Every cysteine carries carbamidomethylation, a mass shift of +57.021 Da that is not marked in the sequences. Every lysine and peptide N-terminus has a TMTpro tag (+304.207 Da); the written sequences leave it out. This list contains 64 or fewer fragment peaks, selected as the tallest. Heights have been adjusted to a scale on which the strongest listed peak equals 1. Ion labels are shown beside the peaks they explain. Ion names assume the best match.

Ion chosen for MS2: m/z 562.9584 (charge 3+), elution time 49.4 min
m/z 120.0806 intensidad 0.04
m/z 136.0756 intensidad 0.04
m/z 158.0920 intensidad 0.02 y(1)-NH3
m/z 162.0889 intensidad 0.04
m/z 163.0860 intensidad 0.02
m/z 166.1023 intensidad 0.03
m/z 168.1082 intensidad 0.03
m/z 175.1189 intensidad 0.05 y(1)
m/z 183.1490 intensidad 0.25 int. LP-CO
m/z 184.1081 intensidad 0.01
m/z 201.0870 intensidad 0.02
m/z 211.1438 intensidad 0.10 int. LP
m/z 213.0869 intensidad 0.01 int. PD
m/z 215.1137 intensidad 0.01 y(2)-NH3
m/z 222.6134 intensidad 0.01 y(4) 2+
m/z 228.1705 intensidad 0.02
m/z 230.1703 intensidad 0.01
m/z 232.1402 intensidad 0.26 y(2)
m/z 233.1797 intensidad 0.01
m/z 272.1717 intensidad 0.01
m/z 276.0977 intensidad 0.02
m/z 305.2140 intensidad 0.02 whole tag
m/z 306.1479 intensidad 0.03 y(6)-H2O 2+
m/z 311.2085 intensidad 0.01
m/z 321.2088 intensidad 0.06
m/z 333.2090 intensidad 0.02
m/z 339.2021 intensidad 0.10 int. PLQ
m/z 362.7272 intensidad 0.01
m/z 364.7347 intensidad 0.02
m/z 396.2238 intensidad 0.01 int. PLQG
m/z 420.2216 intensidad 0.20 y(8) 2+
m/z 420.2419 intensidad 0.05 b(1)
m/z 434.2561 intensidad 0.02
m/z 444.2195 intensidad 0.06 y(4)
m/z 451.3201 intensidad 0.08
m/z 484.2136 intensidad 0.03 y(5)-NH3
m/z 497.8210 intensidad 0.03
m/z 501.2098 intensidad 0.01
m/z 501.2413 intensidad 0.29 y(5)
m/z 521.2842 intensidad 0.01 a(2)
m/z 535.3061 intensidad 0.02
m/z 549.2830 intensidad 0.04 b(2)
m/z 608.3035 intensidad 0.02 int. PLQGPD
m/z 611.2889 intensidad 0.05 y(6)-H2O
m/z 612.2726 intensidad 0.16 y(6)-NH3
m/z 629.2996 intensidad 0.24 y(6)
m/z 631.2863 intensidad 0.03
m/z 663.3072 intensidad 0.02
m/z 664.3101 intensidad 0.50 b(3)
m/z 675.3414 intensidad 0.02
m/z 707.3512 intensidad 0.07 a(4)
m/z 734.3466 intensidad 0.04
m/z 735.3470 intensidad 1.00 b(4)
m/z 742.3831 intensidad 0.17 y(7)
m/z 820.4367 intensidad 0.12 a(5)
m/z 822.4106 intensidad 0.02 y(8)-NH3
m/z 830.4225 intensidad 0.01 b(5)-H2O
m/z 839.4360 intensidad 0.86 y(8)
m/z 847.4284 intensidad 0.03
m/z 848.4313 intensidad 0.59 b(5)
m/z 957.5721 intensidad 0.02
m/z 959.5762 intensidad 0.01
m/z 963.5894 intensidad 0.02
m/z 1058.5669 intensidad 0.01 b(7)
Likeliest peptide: DEDALPLQGPDGR
Chance of being right: 99%
Formula: C65[13C]7H116N18[15N]2O26
Calculated monoisotopic mass: 1685.8545 Da
Error: -0.7 ppm
Intensity explained: 87%
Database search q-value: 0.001
Protein match: Receptor expression-enhancing protein 2 (Reep2, Q8VCD6)
Location: 161-173
Order not shown by the fragments: P10-D11

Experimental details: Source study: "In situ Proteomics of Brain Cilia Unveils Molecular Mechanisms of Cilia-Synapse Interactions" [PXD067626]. Sample organism: Mus musculus. The sample: extract: streptavidin-enriched biotinylated proteins; fraction: fraction 1. The digest was prepared with trypsin. The spectra were recorded with HCD fragmentation.